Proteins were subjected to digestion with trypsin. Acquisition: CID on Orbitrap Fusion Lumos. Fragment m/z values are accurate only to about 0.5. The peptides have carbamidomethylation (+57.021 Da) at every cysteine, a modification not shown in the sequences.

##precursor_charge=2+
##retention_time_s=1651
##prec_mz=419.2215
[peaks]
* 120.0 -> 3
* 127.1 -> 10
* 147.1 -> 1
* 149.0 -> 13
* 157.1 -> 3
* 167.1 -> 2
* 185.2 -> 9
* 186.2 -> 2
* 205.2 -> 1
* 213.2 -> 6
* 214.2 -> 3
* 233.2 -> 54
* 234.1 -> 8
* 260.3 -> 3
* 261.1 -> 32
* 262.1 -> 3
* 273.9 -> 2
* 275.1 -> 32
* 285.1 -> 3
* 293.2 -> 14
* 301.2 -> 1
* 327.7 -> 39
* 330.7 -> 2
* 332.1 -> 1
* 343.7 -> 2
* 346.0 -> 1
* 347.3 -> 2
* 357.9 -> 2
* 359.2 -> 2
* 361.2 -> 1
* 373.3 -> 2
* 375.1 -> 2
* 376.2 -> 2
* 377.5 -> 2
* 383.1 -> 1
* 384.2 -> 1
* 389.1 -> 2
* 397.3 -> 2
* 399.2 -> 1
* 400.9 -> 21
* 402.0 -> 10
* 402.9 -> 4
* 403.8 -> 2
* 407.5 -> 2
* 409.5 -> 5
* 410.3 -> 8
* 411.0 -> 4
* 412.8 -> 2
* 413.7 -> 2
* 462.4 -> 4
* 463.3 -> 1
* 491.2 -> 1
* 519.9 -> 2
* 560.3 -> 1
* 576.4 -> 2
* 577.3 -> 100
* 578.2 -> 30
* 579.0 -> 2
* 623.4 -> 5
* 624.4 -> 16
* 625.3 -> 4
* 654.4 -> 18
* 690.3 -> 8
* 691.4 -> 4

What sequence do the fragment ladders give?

Taking the precursor at m/z 419.2215 with its charge of 2+, we get a neutral mass of 836.428 Da.

y-ion ladder, read starting at the C-terminus, from H2O plus a proton (19.018):
y2 260.3: +241.3 = a mass that would fit K/Q + L/I
y3 347.3: +87.0 = S
y5 577.3: +230.0 = a mass that would fit D + D, or E + T, or M + V
y6 690.3: +113.0 = L/I
MH+ exceeds the last y ion by 147.1, corresponding to F

b series, read from the N-terminus, starting from a proton (1.007):
b2 261.1: +260.1 = a mass that would fit E + M, or F + L/I, or L/I + M(+15.99), or P + Y
b3 376.2: +115.1 = D
b(n) 691.4: +315.2 = a mass that would fit E + W
Beyond the last b ion, up to the whole peptide (MH+, less water): 128.0 = K/Q

The complement of y 347.3 lies 114.9 from b 376.2: D
The complement of y 260.3 lies 113.3 from b 691.4: L/I

Spectrum assigned to FIDDSLK (calc. 836.428 Da). The masses do not tell L from I or K from Q, so that choice is not read from the ladders.

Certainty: 99%
Annotation:
m/z 260.3: y(2)
m/z 347.3: y(3)
m/z 577.3: y(5)
m/z 690.3: y(6)
m/z 261.1: b(2)
m/z 376.2: b(3)
m/z 691.4: b(6)
m/z 359.2: b(3)-NH3
m/z 233.2: a(2)
m/z 410.3: parent-H2O++